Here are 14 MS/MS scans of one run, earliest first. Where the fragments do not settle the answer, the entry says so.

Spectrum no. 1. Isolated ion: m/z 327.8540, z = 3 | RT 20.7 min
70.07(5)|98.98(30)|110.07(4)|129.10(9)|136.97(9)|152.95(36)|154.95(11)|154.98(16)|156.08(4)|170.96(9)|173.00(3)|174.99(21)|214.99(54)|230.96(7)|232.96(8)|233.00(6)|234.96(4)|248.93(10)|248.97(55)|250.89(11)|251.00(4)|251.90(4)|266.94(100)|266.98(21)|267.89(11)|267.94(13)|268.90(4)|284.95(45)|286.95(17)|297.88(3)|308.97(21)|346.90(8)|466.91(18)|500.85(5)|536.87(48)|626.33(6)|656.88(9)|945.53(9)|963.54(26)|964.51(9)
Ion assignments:
156.08	y1 +H
626.33	y6
70.07	P immonium
110.07	H immonium
Proposed peptides:
- QVKPSGKTH (moderate)
Precursor neutral mass: 980.540 Da

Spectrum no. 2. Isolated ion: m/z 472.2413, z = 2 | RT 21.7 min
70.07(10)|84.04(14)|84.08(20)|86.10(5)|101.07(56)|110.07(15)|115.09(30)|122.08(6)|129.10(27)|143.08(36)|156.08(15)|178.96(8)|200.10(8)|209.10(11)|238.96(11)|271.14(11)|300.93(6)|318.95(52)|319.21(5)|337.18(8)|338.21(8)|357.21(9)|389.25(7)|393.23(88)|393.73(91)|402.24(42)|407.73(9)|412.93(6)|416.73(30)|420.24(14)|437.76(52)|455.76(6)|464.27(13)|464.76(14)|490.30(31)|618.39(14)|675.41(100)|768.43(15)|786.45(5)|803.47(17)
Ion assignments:
156.08	y1 +H
209.10	b2 +HA
70.07	P immonium
84.04	Q-NH3 immonium
101.07	Q immonium
110.07	H immonium
Proposed peptides:
- HAAPSPVQH (very low)
Precursor neutral mass: 942.468 Da

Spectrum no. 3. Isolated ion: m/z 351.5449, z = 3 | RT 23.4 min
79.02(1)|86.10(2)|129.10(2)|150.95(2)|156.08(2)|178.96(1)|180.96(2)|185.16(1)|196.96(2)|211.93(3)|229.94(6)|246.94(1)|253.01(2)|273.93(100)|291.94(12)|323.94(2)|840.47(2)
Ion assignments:
156.08	y1 +H
840.47	y7
185.16	a2
86.10	L/I immonium
Proposed peptides:
- VIKNKNISH (moderate)
Precursor neutral mass: 1051.613 Da

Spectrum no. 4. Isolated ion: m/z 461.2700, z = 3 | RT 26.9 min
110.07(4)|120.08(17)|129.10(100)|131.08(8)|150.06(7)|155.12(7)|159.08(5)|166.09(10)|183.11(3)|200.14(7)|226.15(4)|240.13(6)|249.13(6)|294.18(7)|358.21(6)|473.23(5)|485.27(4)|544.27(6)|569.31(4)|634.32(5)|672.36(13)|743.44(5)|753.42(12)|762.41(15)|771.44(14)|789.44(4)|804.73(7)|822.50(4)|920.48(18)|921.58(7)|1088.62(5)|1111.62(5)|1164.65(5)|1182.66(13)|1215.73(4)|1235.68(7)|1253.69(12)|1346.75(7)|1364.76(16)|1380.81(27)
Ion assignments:
166.09	y1 +F
294.18	y2 +K
569.31	y4 +FQ
1111.62	y9
1182.66	y10 +A
1253.69	y11 +A
200.14	b2 +KA
1088.62	b10
1164.65	y10-H2O
1235.68	y11-H2O
183.11	b2-NH3
120.08	F immonium
Proposed peptides:
- KAAGTKKQFQKF (very high)
Formula: C64H104N18O16
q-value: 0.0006
Precursor neutral mass: 1380.788 Da
Apparently also in the isolation window: SAKADAKVM, 2+, precursor 460.75. Ions: y1 150.06, b2 159.08, y2 249.13, b4 358.21, b5 473.23, b6 544.27, y6 634.32, b7 672.36, y7 762.41, b8 771.44

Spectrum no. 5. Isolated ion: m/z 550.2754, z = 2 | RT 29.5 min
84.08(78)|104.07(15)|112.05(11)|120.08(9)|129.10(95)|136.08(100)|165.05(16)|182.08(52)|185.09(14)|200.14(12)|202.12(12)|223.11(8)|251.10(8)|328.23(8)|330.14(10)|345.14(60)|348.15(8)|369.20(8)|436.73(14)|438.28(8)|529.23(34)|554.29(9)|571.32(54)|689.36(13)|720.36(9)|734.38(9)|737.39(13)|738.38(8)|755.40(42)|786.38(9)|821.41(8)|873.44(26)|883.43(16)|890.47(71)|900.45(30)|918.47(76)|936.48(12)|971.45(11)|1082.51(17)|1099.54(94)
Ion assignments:
182.08	y1 +Y
345.14	y2 +Y
529.23	y4 +PS
971.45	y8
200.14	b2 +KA
328.23	b3 +K
571.32	b5 +QD
755.40	b7 +PS
918.47	b8 +Y
438.28	b4-H2O
554.29	b5-NH3
737.39	b7-H2O
738.38	b7-NH3
369.20	b7-H2O²⁺
900.45	b8-H2O
890.47	a8
1099.54	prec
185.09	int PS
223.11	int SY-CO
251.10	int SY
330.14	int PSY-H2O
348.15	int PSY
84.08	K-NH3 immonium
136.08	Y immonium
Proposed peptides:
- KAKQDPSYY (very high)
Formula: C50H74N12O16
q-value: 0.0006
Precursor neutral mass: 1098.536 Da

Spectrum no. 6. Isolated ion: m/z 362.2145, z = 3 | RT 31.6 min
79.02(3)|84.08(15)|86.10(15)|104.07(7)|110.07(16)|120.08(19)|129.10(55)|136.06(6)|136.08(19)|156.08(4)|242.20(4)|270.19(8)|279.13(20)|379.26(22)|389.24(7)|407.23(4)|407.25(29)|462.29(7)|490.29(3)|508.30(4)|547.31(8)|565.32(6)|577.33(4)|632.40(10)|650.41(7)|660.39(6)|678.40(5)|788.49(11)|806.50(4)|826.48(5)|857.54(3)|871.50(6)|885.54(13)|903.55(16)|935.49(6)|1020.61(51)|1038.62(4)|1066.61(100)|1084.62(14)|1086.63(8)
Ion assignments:
279.13	y2 +PY
407.23	y3 +K
577.33	y5 +GI
270.19	b2 +RI
407.25	b3 +H
508.30	b4 +T
565.32	b5 +G
678.40	b6 +I
806.50	b7 +K
903.55	b8 +P
389.24	b3-H2O
490.29	b4-H2O
547.31	b5-H2O
660.39	b6-H2O
788.49	b7-H2O
885.54	b8-H2O
242.20	a2
379.26	a3
650.41	a6
1084.62	prec
84.08	K-NH3 immonium
86.10	L/I immonium
110.07	H immonium
136.08	Y immonium
Proposed peptides:
- RIHTGIKPY (moderate)
- RLHTGIKPY (very low)
- RIHTGLKPY (very low)
Mass alone cannot separate the I and L versions.
Precursor neutral mass: 1083.622 Da

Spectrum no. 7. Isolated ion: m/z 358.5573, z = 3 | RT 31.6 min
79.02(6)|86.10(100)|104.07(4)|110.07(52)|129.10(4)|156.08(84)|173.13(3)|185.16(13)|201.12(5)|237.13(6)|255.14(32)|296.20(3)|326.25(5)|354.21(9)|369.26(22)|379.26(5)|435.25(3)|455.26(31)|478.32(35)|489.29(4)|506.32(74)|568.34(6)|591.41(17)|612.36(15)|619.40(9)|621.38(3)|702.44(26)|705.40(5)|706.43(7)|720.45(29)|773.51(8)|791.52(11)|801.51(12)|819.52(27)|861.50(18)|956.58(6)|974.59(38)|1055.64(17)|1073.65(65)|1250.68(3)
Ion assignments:
156.08	y1 +H
255.14	y2 +V
354.21	y3 +V
455.26	y4 +T
568.34	y5 +I
705.40	y6 +H
861.50	y7 +R
974.59	y8 +I
369.26	b3 +VIR
506.32	b4 +H
619.40	b5 +I
720.45	b6 +T
819.52	b7 +V
237.13	y2-H2O
956.58	y8-H2O
489.29	b4-NH3
702.44	b6-H2O
801.51	b7-H2O
185.16	a2
478.32	a4
591.41	a5
791.52	a7
1073.65	prec
173.13	int TV-CO
201.12	int TV
86.10	L/I immonium
110.07	H immonium
Proposed peptides:
- VIRHITVVH (very high)
Formula: C49H84N16O11
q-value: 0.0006
Precursor neutral mass: 1072.650 Da

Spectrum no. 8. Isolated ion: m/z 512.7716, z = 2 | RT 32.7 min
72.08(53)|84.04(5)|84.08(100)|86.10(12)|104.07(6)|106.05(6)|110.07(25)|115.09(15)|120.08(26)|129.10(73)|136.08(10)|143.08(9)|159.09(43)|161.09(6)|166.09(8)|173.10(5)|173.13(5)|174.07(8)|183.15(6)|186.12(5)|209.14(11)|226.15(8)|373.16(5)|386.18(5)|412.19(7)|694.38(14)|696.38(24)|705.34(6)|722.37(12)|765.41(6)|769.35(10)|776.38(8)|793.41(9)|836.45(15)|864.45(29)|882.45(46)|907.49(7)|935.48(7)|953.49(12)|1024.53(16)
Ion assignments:
161.09	y2 +AA
412.19	y5 +GGH
696.38	y8 +GKV
882.45	y9 +W
953.49	y10 +A
143.08	b2 +AA
386.18	b4 +WG
864.45	b9
935.48	b10 +A
115.09	a2
836.45	a9
907.49	a10
1024.53	prec
186.12	int GK
72.08	V immonium
84.08	K-NH3 immonium
110.07	H immonium
159.09	W immonium
Proposed peptides:
- AAWGKVGGHAA (very high)
Formula: C46H69N15O12
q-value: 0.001
Precursor neutral mass: 1023.529 Da

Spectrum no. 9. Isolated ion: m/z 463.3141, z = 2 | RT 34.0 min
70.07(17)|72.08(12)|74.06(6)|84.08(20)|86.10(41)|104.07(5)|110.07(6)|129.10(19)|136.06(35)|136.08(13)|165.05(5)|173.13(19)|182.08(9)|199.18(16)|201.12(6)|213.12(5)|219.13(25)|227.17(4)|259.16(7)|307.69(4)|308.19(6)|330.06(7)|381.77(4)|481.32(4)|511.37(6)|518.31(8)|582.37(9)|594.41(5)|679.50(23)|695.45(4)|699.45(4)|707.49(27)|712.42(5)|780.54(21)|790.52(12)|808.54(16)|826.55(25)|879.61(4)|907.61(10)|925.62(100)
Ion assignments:
219.13	y2 +TV
699.45	y6
227.17	b2 +II
511.37	b4 +RK
707.49	b6 +PV
808.54	b7 +T
201.12	y2-H2O
790.52	b7-H2O
199.18	a2
679.50	a6
780.54	a7
925.62	prec
481.32	int RKPV
70.07	P immonium
72.08	V immonium
74.06	T immonium
84.08	K-NH3 immonium
86.10	L/I immonium
Proposed peptides:
- IIRKPVTV (high)
Formula: C43H80N12O10
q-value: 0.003
Precursor neutral mass: 924.614 Da

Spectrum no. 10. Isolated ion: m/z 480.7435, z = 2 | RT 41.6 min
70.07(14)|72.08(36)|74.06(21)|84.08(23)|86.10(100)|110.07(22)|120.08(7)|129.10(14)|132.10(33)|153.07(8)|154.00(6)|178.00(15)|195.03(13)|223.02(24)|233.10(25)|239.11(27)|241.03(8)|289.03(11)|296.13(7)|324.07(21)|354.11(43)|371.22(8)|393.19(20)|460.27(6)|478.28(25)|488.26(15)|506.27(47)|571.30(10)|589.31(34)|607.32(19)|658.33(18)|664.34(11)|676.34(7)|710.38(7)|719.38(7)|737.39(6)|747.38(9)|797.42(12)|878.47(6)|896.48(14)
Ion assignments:
132.10	y1 +L
710.38	y7-CH4SO
797.42	y8-CH4SO
393.19	b4-H2O
506.27	b5-H2O
664.34	b7-H2O
72.08	V immonium
86.10	L/I immonium
110.07	H immonium
Proposed peptides:
- VSSHIASM[+15.9949]L (low)
Precursor neutral mass: 959.472 Da

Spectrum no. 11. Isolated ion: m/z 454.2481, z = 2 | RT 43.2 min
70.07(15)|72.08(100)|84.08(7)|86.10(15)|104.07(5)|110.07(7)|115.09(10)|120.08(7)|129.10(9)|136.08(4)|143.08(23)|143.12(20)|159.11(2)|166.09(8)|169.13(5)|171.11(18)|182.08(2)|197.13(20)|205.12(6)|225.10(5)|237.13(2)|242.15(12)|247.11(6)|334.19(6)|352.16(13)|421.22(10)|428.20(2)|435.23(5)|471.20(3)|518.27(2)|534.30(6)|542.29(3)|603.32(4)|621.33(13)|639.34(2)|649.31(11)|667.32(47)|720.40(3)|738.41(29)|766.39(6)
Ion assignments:
182.08	y1 +Y
171.11	b2 +VA
242.15	b3 +A
649.31	y6-NH3
143.12	a2
72.08	V immonium
84.08	K-NH3 immonium
86.10	L/I immonium
136.08	Y immonium
Proposed peptides:
- VAALDGAKY (very low)
Precursor neutral mass: 906.482 Da

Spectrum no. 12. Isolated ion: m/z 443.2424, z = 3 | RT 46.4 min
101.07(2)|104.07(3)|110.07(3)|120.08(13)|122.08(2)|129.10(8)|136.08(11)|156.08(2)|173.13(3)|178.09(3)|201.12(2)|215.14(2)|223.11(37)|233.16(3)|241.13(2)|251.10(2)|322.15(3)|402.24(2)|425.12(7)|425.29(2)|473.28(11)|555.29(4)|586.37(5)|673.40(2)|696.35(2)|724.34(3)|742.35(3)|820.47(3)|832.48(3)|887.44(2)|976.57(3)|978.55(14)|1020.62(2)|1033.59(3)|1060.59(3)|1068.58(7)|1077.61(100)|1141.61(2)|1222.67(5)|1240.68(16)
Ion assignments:
402.24	y3 +RQV
473.28	y4 +A
586.37	y5 +L
673.40	y6 +S
820.47	y7 +F
976.57	y8 +R
1077.61	y9 +T
1240.68	y10 +Y
251.10	b2 +SY
742.35	b6
1060.59	y9-NH3
1222.67	y10-H2O
724.34	b6-H2O
223.11	a2
173.13	int SL-CO
201.12	int SL
101.07	Q immonium
120.08	F immonium
136.08	Y immonium
Proposed peptides:
- SYTRFSLARQV (very high)
Formula: C59H94N18O17
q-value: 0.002
Precursor neutral mass: 1326.705 Da

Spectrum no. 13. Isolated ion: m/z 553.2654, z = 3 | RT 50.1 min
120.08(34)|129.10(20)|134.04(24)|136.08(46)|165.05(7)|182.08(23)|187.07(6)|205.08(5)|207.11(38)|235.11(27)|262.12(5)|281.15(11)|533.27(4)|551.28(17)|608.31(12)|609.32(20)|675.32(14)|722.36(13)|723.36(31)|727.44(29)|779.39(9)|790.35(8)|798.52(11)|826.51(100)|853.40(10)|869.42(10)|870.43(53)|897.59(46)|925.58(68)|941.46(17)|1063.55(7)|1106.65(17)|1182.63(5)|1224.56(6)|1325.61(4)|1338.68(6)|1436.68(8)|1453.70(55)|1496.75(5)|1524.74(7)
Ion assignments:
134.04	y1 +D
205.08	y2 +A
551.28	b5
779.39	b7 +LD
1063.55	b9 +QR
1338.68	b11 +FQ
1453.70	b12 +D
1524.74	b13 +A
187.07	y2-H2O
533.27	b5-H2O
1436.68	b12-NH3
1496.75	a13
120.08	F immonium
Proposed peptides:
- KTSSFLDQRFQDAD (high)
Formula: C71H108N20O26
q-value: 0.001
Precursor neutral mass: 1656.774 Da

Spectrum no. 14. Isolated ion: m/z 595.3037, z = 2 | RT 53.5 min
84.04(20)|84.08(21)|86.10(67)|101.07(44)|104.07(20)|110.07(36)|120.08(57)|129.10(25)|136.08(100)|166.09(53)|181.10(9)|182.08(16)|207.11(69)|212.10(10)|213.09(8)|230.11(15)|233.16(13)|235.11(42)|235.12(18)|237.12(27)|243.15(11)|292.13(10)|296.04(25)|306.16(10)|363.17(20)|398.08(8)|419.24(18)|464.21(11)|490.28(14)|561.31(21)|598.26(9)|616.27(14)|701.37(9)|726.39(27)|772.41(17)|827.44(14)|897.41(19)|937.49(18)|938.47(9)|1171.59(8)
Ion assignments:
166.09	y1 +F
237.12	y2 +A
726.39	y7
827.44	y8 +T
235.11	b2 +YA
363.17	b3 +Q
464.21	b4 +T
937.49	y9-H2O
938.47	y9-NH3
207.11	a2
212.10	int QT-H2O
230.11	int QT
306.16	int PAH
419.24	int PAHI
490.28	int PAHIA
561.31	int PAHIAA
84.04	Q-NH3 immonium
86.10	L/I immonium
101.07	Q immonium
110.07	H immonium
120.08	F immonium
136.08	Y immonium
Proposed peptides:
- YAQTPAHIAAF (very high)
Formula: C56H80N14O15
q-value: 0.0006
Precursor neutral mass: 1188.593 Da

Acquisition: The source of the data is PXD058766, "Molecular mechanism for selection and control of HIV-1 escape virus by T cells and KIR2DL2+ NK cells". Species listed for the study: Homo sapiens and Human immunodeficiency virus 1. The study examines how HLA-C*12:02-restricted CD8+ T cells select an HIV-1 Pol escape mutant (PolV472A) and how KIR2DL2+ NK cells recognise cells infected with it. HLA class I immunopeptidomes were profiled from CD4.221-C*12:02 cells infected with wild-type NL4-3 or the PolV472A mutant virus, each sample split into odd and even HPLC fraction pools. Conditions of this sample: strain: CD4.221-C*12:02; material: B lymphoblastoid cells; treatment: HIV-1 NL4-3 infection; genotype: virus wild type; time: 3 days post infection; extract: HLA class I peptides (W6/32 immunoprecipitation); fraction: odd fraction pool. The experiment did not involve protease digestion of the sample. The mass spectrometer was Q Exactive HF.